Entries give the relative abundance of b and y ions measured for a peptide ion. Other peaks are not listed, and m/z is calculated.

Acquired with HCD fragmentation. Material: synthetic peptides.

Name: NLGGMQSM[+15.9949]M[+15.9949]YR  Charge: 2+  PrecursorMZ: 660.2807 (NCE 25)
[175.1190, 9] = y(1)
[228.1343, 48] = b(2)
[285.1557, 8] = b(3)
[338.1823, 9] = y(2)
[342.1772, 7] = b(4)
[424.1755, 5] = y(6)++
[473.2177, 3] = b(5)
[485.2177, 7] = y(3)
[489.6957, 6] = y(7)++
[518.2065, 3] = y(8)++
[546.7172, 29] = y(9)++
[601.2762, 2] = b(6)
[603.2592, 27] = y(10)++
[632.2531, 10] = y(4)
[719.2851, 26] = y(5)
[835.3437, 2] = b(8)
[847.3437, 28] = y(6)
[978.3842, 9] = y(7)
[1035.4056, 25] = y(8)
[1092.4271, 100] = y(9)
[1145.4424, 2] = b(10)

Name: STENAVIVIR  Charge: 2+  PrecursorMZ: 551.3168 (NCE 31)
[175.1190, 16] = y(1)
[189.0870, 49] = b(2)
[288.2030, 18] = y(2)
[318.1296, 5] = b(3)
[387.2714, 44] = y(3)
[432.1725, 7] = b(4)
[457.2769, 2] = y(8)++
[500.3555, 100] = y(4)
[503.2096, 21] = b(5)
[507.8008, 2] = y(9)++
[599.4239, 92] = y(5)
[602.2780, 4] = b(6)
[670.4610, 47] = y(6)
[784.5040, 78] = y(7)
[913.5466, 89] = y(8)

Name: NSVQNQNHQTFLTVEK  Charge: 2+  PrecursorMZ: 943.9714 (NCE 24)
[147.1128, 27] = y(1)
[202.0822, 29] = b(2)
[276.1554, 100] = y(2)
[301.1506, 43] = b(3)
[375.2238, 83] = y(3)
[429.2092, 28] = b(4)
[476.2715, 98] = y(4)
[543.2521, 17] = b(5)
[589.3555, 43] = y(5)
[649.7972, 15] = b(11)++
[671.3107, 20] = b(6)
[706.3393, 21] = b(12)++
[729.8704, 43] = y(12)++
[736.4240, 35] = y(6)
[756.8631, 38] = b(13)++
[793.8997, 78] = y(13)++
[806.3973, 8] = b(14)++
[837.4716, 47] = y(7)
[843.4339, 92] = y(14)++
[870.9186, 54] = b(15)++
[886.9500, 49] = y(15)++
[922.4126, 36] = b(8)
[965.5302, 35] = y(8)
[1050.4712, 37] = b(9)
[1102.5891, 48] = y(9)
[1151.5188, 29] = b(10)
[1216.6321, 47] = y(10)
[1298.5873, 34] = b(11)
[1344.6907, 24] = y(11)
[1411.6713, 80] = b(12)
[1458.7335, 58] = y(12)
[1512.7190, 38] = b(13)
[1586.7921, 27] = y(13)
[1611.7874, 36] = b(14)
[1740.8300, 17] = b(15)

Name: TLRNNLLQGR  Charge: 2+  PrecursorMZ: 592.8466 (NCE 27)
[175.1190, 55] = y(1)
[215.1390, 37] = b(2)
[232.1404, 29] = y(2)
[360.1990, 28] = y(3)
[371.2401, 27] = b(3)
[473.2831, 30] = y(4)
[485.7807, 18] = y(8)++
[542.3227, 15] = y(9)++
[586.3671, 21] = y(5)
[599.3260, 20] = b(5)
[700.4100, 20] = y(6)
[712.4100, 22] = b(6)
[814.4530, 49] = y(7)
[825.4941, 61] = b(7)
[953.5527, 100] = b(8)
[1010.5742, 36] = b(9)

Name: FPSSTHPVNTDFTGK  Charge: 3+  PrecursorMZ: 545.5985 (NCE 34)
[147.1128, 17] = y(1)
[204.1343, 32] = y(2)
[245.1284, 12] = b(2)
[305.1819, 24] = y(3)
[329.1532, 2] = b(6)++
[332.1605, 2] = b(3)
[452.2504, 30] = y(4)
[489.7482, 28] = y(9)++
[558.2776, 14] = y(10)++
[567.2773, 11] = y(5)
[592.2725, 6] = b(11)++
[608.8015, 4] = y(11)++
[652.3175, 16] = y(12)++
[657.2991, 10] = b(6)
[668.3250, 13] = y(6)
[695.8335, 76] = y(13)++
[744.3599, 41] = y(14)++
[782.3679, 52] = y(7)
[881.4363, 19] = y(8)
[978.4891, 100] = y(9)
[1115.5480, 4] = y(10)
[1183.5378, 6] = b(11)